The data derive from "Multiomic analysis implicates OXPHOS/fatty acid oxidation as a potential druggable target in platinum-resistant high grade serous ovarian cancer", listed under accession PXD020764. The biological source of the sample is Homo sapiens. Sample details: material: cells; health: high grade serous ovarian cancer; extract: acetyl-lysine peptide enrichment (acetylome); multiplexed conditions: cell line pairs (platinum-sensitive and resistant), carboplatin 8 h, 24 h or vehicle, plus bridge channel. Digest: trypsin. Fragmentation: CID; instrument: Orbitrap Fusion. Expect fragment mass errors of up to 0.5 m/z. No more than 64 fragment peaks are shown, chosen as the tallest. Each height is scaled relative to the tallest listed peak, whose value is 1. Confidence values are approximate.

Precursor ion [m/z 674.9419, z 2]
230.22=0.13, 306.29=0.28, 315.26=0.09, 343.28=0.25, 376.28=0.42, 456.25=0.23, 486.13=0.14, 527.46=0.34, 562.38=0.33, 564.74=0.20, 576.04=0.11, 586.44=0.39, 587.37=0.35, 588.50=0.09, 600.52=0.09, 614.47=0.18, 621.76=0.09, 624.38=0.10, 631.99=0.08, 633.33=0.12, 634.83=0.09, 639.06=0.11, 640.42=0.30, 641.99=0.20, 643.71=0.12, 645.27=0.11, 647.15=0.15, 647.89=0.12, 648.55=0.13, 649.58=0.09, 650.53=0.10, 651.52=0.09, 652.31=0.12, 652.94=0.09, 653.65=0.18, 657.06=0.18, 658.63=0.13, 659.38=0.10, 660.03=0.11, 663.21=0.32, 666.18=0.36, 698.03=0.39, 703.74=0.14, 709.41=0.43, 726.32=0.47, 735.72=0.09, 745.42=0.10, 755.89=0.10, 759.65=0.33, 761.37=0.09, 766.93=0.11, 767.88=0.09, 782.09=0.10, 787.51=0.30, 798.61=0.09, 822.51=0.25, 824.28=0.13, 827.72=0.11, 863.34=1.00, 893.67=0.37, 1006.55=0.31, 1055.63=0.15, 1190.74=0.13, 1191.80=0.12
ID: (+229.16)-LIALFWK(+229.16) (prob. 0.50) or (+229.16)-LLAIFWK(+229.16) (prob. 0.50)
Leucine and isoleucine cannot be told apart here.
Peak annotations under the best match: [(376.28, "y1"), (562.38, "y2"), (709.41, "y3"), (822.51, "y4"), (893.67, "y5"), (1006.55, "y6"), (343.28, "b1"), (456.25, "b2"), (527.46, "b3"), (640.42, "b4"), (787.51, "b5"), (315.26, "a1"), (666.18, "precursor-H2O++")]